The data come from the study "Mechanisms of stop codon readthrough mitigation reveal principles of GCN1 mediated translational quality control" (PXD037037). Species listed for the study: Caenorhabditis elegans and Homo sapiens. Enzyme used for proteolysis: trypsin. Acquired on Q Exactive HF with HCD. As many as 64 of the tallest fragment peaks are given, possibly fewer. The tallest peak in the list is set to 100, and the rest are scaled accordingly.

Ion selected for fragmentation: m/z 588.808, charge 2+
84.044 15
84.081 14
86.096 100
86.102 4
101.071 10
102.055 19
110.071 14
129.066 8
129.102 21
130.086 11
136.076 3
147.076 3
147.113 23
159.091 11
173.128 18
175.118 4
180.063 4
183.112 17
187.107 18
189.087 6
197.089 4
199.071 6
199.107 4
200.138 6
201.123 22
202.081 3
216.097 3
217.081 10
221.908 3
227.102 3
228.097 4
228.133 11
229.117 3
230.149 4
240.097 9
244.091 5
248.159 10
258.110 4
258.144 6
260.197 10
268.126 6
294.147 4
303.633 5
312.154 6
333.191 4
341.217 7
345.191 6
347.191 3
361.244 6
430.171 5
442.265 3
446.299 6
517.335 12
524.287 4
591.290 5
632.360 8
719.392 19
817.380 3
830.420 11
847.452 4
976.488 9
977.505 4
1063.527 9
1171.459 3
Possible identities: {"ISEQSDAK(+58.01)LK": "75%"}
Measured neutral mass: 1175.601 Da
Annotation: 86.10: L/I immonium, 147.11: y(1), 201.12: b(2), 129.10: y(1)-H2O, 102.06: E immonium, 719.39: y(6), 173.13: a(2), 183.11: b(2)-H2O, 84.04: E-H2O immonium, 84.08: K-NH3 immonium, 517.34: y(4), 130.09: y(1)-NH3, 830.42: y(7)-NH3, 101.07: Q immonium, 260.20: y(2), 217.08: SE internal, 1063.53: y(9), 976.49: y(8), 240.10: EQ-H2O internal, 632.36: y(5), 312.15: b(3)-H2O, 199.07: SE-H2O internal, 189.09: SE-CO internal, 446.30: y(3), 258.14: AK(+58.01) internal, 847.45: y(7), 258.11: EQ internal, 230.15: AK(+58.01)-CO internal, 216.10: QS internal